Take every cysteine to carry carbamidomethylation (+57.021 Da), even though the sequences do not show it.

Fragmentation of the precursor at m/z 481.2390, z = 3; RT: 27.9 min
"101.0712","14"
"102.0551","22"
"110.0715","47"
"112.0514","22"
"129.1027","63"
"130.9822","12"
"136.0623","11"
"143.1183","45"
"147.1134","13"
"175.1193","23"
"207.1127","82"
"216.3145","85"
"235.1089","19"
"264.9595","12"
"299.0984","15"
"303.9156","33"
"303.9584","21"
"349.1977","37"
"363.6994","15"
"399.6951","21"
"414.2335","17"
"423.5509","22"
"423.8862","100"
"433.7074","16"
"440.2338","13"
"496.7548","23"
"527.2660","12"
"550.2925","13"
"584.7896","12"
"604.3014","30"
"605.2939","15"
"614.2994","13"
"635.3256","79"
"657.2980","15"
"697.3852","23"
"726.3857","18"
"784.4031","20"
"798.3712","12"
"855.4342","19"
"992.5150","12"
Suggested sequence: SFSQHAGLSSHQR
How sure: 0.90
Other candidates: n/a
Modifications: none | Molecular formula: C60H92N22O20 | Error: +6.5 ppm | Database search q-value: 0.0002 | Species: Mus musculus | Neutral mass: 1440.695 Da | Order not shown by the fragments: S1-F2, S3-Q4, G7-L8, H11-Q12
Fragment matches: {"immonium Q": 101.0712, "immonium H": 110.0715, "y1+": 175.1193, "a2+": 207.1127, "b2+": 235.1089, "y3+": 440.2338, "y9++": 496.7548, "y4+": 527.2660, "y11++": 604.3014, "y5+": 614.2994, "y7+": 784.4031, "y8+": 855.4342, "y9+": 992.5150}

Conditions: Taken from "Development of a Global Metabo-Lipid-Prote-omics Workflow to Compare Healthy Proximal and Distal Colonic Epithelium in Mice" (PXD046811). This one is from Mus musculus. Conditions of this sample: genotype: wild type; health: healthy. The protease here was trypsin. Spectra were acquired by HCD fragmentation; the instrument was Q Exactive HF-X.